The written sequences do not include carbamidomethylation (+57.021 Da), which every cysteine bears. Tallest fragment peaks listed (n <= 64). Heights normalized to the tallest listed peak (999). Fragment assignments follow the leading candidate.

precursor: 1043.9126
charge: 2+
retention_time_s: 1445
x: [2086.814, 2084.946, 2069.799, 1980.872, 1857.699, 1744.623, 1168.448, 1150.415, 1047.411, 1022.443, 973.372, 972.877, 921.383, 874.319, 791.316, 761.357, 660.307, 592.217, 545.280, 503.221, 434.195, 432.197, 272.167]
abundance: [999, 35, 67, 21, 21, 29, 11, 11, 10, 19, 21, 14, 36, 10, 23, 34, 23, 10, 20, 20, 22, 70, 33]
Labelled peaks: 2086.814 = precursor, 432.197 = y3, 921.383 = y7, 761.357 = y6, 272.167 = y2, 1744.623 = y13, 791.316 = b7, 660.307 = y5, 1857.699 = y14, 973.372 = y15^2 iso1, 545.280 = y4, 503.221 = b5, 1022.443 = y8, 972.877 = y15^2
Candidate sequences:
- AASICCQCNTCTDLCPR (secure, 99%)
Formula: C78H131N27O30S5 | Theoretical neutral mass: 2085.8159 Da | Backbone bonds with an ion: 12 of 16 | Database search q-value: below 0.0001 | Neutral mass: 2085.811 Da | Residues whose order the peaks leave open: C6-Q7, C8-N9, P16-R17

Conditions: Digest: trypsin.